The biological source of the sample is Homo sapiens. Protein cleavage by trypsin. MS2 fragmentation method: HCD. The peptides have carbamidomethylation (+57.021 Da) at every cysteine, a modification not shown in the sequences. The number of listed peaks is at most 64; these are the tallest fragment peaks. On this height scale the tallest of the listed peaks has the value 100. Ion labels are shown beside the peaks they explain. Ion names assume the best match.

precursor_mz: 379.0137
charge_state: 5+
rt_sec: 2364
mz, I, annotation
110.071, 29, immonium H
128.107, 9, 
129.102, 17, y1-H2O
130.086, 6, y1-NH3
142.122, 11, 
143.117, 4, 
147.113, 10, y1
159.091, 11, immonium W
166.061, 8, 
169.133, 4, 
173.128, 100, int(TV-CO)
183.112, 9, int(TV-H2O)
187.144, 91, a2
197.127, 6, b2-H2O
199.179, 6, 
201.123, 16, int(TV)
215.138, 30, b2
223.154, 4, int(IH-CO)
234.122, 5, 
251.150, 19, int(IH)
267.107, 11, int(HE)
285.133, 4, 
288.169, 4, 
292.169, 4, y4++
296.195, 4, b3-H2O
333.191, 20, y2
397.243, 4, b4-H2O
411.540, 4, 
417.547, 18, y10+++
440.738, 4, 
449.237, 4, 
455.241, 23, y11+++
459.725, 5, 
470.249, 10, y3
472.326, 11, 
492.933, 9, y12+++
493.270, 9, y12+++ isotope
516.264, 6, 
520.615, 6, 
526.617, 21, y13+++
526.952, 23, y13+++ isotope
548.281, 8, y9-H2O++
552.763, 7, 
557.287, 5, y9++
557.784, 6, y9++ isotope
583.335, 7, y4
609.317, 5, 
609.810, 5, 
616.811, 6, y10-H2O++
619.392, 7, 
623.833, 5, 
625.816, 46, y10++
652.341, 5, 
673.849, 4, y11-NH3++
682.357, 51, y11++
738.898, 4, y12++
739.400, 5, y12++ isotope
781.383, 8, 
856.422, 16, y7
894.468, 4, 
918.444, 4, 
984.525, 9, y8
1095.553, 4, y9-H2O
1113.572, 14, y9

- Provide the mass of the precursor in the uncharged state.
  1890.032 Da, which is the difference m/z − 1.00728 multiplied by 5.

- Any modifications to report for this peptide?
  No, there is none to report.

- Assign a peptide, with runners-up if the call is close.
  1) ITVTIIHEKGSELHWK: 0.99

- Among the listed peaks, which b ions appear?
  b2.

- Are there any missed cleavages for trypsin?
  Yes, 1; the enzyme did not cut after K9.

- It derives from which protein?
  Kinesin-like protein KIF1B (KIF1B, O60333), residues 1294 to 1309.